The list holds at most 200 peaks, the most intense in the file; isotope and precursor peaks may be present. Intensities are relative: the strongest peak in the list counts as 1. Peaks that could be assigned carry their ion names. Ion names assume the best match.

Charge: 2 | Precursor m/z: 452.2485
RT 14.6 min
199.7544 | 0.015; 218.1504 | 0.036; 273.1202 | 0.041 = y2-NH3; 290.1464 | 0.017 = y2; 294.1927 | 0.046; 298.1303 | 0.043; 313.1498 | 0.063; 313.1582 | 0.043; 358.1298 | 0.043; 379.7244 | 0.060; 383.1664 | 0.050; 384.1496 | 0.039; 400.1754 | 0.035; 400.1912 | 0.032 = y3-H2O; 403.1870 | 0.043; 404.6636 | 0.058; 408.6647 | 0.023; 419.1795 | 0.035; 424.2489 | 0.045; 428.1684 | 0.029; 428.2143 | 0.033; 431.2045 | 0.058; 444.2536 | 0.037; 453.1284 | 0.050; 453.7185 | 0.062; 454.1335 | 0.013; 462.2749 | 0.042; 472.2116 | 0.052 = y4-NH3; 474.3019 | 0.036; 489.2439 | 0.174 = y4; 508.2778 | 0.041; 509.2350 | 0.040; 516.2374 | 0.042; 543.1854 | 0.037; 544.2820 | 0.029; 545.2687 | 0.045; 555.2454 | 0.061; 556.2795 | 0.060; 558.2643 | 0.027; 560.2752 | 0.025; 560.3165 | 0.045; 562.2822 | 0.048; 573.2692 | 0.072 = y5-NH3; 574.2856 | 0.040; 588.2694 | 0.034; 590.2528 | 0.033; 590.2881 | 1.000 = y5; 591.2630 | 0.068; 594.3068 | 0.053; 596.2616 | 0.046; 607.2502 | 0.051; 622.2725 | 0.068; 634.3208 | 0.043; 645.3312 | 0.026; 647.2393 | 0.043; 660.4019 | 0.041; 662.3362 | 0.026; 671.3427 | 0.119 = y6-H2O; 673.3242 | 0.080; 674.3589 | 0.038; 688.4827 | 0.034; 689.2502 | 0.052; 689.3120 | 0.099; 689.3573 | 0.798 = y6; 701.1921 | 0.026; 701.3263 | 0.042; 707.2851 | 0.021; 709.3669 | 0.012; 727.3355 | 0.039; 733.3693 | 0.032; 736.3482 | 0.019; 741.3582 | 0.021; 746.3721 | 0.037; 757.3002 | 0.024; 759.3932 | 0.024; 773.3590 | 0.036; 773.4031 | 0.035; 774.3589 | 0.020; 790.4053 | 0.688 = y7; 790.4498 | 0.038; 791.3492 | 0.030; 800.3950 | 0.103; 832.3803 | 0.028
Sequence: LTVTAQDR (prob. 99%)
PTMs: none
Formula: C37H66N12O14
Share of listed intensity explained: 50%
Protein: Multidrug/protein/lipid ABC transporter family, ATP-binding and permease protein (CCNA_03383, A0A0H3CD50)
Location: 221-228
Protein's organism: Caulobacter vibrioides
Measured neutral mass: 902.482 Da
Stretches of unproven order: A5-Q6, D7-R8

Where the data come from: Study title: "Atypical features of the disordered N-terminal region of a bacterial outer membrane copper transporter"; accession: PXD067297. Sample organism: Caulobacter vibrioides NA1000. Sample conditions: strain: NA1000; medium: PYE. The proteins had been digested by trypsin. Note that the instrument was timsTOF Pro.